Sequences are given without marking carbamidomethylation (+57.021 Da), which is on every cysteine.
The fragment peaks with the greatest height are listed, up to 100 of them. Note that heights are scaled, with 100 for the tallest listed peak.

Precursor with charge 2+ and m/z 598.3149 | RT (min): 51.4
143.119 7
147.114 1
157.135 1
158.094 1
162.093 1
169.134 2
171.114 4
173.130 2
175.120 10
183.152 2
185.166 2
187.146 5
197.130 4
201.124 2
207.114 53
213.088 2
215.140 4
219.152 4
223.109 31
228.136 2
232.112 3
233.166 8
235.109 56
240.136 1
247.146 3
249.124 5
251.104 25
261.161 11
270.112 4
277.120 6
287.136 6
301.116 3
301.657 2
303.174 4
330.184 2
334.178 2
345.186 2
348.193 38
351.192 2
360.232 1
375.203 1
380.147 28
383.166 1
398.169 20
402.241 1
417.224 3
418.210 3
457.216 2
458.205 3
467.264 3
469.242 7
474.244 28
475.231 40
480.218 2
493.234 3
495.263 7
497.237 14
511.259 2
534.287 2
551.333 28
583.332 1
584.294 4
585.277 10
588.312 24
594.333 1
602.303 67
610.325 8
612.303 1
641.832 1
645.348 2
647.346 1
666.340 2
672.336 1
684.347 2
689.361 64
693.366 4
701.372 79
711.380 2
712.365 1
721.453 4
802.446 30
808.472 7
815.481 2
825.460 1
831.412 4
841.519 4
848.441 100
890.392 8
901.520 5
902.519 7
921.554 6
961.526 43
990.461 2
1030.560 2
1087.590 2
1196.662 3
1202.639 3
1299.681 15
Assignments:
  175.120 y1
  417.224 y3
  474.244 y4
  602.303 y5
  301.657 y5++
  701.372 y6
  351.192 y6++
  848.441 y7
  961.526 y8
  235.109 b2
  348.193 b3
  495.263 b4
  594.333 b5
  158.094 y1-NH3
  457.216 y4-NH3
  585.277 y5-NH3
  684.347 y6-NH3
  831.412 y7-NH3
  330.184 b3-H2O
  207.114 a2
  467.264 a4
  219.152 int FV-CO
  228.136 int VQ
  233.166 int FL-CO
  247.146 int FV
  261.161 int FL
  360.232 int LFV
  375.203 int FVQ
Matches:
1. SFLFVQGNQR (0.99)
Mods: none | Molecular formula: C54H82N16O15 | Calculated mass: 1194.6146 Da | Share of listed intensity explained: 52% | Cleavages seen: 7 of 9 | Neutral mass: 1194.615 Da | Cleavage: one end was not made by the enzyme | Residues whose order the peaks leave open: S1-F2, N8-Q9

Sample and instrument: Material from Homo sapiens was analysed. Digest: trypsin.